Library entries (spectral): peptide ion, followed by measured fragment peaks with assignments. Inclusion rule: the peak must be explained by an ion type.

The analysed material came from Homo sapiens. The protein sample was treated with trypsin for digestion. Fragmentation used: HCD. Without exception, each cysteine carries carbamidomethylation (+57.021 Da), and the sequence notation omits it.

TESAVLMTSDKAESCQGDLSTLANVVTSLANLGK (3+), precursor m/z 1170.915
300.118	168	b3-18
317.217	191	y3
371.154	272	b4-18
389.165	186	b4
431.262	319	y4
470.225	211	b5-18
488.235	286	b5
502.300	397	y5
583.312	322	b6-18
601.324	242	b6
615.379	153	y6
685.389	117	y7-17
702.413	390	y7
714.350	123	b7-18
732.362	115	b7
803.463	649	y8
815.393	64	b8-18
902.534	999	y9
955.908	214	b18(2+)
1001.604	235	y10
1012.458	65	b19(2+)
1115.639	503	y11
1116.642	507	y11 M+1
1186.679	876	y12
1234.604	161	b12
1299.764	309	y13
1305.102	109	b25(2+)
1363.644	372	b13
1400.807	319	y14
1450.675	62	b14
1487.827	434	y15
1503.752	64	y29-17(2+)
1512.258	124	y29(2+)
1600.939	110	y16
1772.962	59	y18
How sure: 99%

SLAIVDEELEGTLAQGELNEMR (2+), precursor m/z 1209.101
173.128	135	a2
175.118	168	y1
185.129	40	int(LA)
201.123	296	b2
245.076	33	int(DE)
272.160	664	b3
306.159	197	y2
357.248	119	a4
367.234	77	b4-18
374.119	61	int(DEE)
385.243	334	b4
399.221	60	int(AIVD)
435.200	107	y3
466.304	78	b5-18
473.189	71	int(VDEE)
484.309	108	b5
487.199	60	int(DEEL)
549.244	220	y4
662.325	243	y5
710.371	65	b7-18
728.379	76	b7
791.375	81	y6
839.416	132	b8-18
848.392	624	y7
857.420	185	b8
952.487	87	b9-18
958.430	98	y8-18
959.415	147	y8-17
970.505	119	b9
976.449	482	y8
1047.484	824	y9
1081.548	65	b10-18
1099.548	94	b10
1160.571	349	y10
1239.606	89	b12-18
1261.630	205	y11
1318.641	999	y12
1429.670	111	y13-18
1447.676	512	y13
1560.765	239	y14
1561.766	261	y14 M+1
1818.848	108	y16
1933.887	169	y17
1934.883	293	y17 M+1
2032.954	127	y18
How sure: 99%

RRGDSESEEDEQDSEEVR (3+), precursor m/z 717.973
157.109	34	b2(2+)
158.093	44	y1-17
175.119	220	y1
217.081	33	int(SE)
243.132	526	b4(2+)
245.076	46	int(ED)
257.161	37	y2-17
274.187	746	y2
313.209	27	b2
346.124	36	int(ESE)
351.171	151	b6(2+)
394.685	27	b7(2+)
403.229	48	y3
459.206	215	b8(2+)
523.729	148	b9(2+)
572.233	47	b10-18(2+)
572.729	91	b10-17(2+)
581.242	999	b10(2+)
619.304	448	y5
645.763	183	b11(2+)
684.299	69	b6-17
709.792	28	b12(2+)
711.967	180	parent-18(3+)
712.302	368	parent-17(3+)
734.331	207	y6
767.305	350	b13(2+)
767.804	391	b13(2+) M+1
845.370	37	y7-17
862.382	146	y7
900.383	41	b8-17
931.354	77	b16-17(2+)
939.866	558	b16(2+)
973.425	36	y8-18
991.432	430	y8
1106.464	118	y9
1235.495	82	y10
1273.481	28	b11-17
1667.644	130	y14
How sure: 99%